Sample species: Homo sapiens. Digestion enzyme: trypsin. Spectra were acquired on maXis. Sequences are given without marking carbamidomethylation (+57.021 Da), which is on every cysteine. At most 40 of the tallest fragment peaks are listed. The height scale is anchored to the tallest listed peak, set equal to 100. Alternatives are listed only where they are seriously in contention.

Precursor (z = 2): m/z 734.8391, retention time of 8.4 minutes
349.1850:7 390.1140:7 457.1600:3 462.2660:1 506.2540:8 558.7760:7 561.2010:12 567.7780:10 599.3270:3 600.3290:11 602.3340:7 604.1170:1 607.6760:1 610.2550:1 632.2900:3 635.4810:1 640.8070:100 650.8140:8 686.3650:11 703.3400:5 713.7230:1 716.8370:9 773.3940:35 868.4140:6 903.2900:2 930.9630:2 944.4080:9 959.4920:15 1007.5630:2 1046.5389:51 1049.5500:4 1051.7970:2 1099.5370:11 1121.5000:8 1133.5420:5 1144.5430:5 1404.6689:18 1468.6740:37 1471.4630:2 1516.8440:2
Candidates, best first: {"STM(ox)SSSVSSHLSSR": 0.99}
PTMs: oxidation on M3; Error: +0.9 ppm; Explained intensity: 64%; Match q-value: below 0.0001; Protein match: Fibronectin type III domain-containing protein 1 (FNDC1, Q4ZHG4); Protein positions: 761-774; Neutral mass: 1467.664 Da; Residues whose order the peaks leave open: S1-T2, S6-V7, S12-R14
Peak annotations: 349.19 = y3 | 462.27 = y4 | 558.78 = y11-NH3(2+) | 599.33 = y5 | 632.29 = y12-NH3(2+) | 640.81 = y12(2+) | 686.37 = y6 | 773.39 = y7 | 959.49 = y9 | 1046.54 = y10 | 1133.54 = y11 | 1468.67 = prec